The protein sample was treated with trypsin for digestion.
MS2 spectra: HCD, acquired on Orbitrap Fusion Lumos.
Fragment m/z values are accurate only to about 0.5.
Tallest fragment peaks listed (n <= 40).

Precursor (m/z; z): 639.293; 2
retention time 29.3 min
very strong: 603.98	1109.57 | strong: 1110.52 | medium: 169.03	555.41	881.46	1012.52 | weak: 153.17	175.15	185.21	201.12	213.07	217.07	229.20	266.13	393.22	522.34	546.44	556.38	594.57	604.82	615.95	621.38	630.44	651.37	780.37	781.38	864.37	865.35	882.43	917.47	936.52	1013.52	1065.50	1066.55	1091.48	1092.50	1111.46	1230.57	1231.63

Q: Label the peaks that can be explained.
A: y1 +R (175.15) | y3 +FA (393.22) | y4 +E (522.34) | y5 +E (651.37) | y6 +E (780.37) | y7 +T (881.46) | y8 +M (1012.52) | y9 +P (1109.57) | y9^2 (555.41) | y10^2 +P (603.98) | b2 +AP (169.03) | b3 +P (266.13) | y2-17 (229.20) | y9-18 (1091.48) | y9-17 (1092.50) | y9-18^2 (546.44) | precursor-18^2 (630.44) | y6 isotope (781.38) | y7 isotope (882.43) | y8 isotope (1013.52) | y9 isotope (1110.52)

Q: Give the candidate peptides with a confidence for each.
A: APPMTEEEFAR - 99%

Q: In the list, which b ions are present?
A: b2 and b3.

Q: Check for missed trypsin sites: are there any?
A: There are none.